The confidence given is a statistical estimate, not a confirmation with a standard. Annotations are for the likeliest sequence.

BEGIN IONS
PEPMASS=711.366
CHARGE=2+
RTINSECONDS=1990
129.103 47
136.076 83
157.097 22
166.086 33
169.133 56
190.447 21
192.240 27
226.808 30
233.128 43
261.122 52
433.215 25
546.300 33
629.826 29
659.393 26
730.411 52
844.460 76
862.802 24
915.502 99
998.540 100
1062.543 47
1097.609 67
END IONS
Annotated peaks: y4 433.22, y5 +L 546.30, y6 +L 659.39, y7 +A 730.41, y8 +N 844.46, y9 +A 915.50, y10 +M[Oxidation] 1062.54, y12++ +PV 629.83, b2 +YP 261.12, y10-CH4SO 998.54, y11-CH4SO 1097.61, a2 233.13, Imm-Y 136.08
Suggested sequence: YPVM[Oxidation]ANALLNSGR (prob. 99%)
Modifications: oxidation on M4
Molecular formula: C61H100N18O19S
Theoretical neutral mass: 1420.7133 Da
Intensity explained: 74%
Bond coverage: 9 of 12
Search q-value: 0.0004
Order not fixed by the main ion series: N10-R13

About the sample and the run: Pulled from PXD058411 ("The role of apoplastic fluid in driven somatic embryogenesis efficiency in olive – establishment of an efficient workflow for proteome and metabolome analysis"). The origin of the sample is Olea europaea subsp. europaea. Peptides were produced with trypsin as the protease. Recorded on Orbitrap Exploris 240.